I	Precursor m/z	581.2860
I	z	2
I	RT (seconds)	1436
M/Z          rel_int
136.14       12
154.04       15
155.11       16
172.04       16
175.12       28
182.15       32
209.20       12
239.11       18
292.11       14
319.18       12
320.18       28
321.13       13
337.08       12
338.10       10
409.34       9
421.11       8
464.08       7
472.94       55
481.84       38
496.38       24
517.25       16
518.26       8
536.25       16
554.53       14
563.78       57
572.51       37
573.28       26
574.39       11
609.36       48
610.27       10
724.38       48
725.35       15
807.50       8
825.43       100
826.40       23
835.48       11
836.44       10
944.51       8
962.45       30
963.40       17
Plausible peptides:
- QAHTDLSAYR (confident, 99%)
Modifications: none
Monoisotopic mass: 1160.5574 Da
Precursor mass error: +0.0 ppm
Backbone bonds with an ion: 8 of 9
Protein match: Alanine--tRNA ligase (alaS, A0QWQ4)
Position in protein: 446-455
Protein's organism: Mycolicibacterium smegmatis
Neutral mass: 1160.557 Da
Order taken from the database: A8-Y9
Interpreted peaks:
825.43 y7
472.94 y8-H2O++
724.38 y6
609.36 y5
481.84 y8++
572.51 p-H2O++
182.15 b2-H2O
962.45 y8
320.18 b3-NH3 or y2-H2O
175.12 y1
496.38 y4
826.40 y7 isotope
963.40 y8 isotope
536.25 b5-NH3
517.25 y9++
172.04 a2
725.35 y6 isotope
136.14 imm. Y
337.08 b3
319.18 b3-H2O
610.27 y5 isotope
409.34 y3
944.51 y8-H2O
421.11 b4-NH3

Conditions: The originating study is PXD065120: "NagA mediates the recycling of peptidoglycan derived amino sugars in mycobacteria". The sample derives from Mycolicibacterium smegmatis. Conditions of this sample: material: whole cells; medium: Middlebrook 7H9; time: mid-exponential phase (OD600 0.8); genotype: wild type. Protease: trypsin. Source instrument: Orbitrap Fusion. Fragment m/z values are accurate only to about 0.5.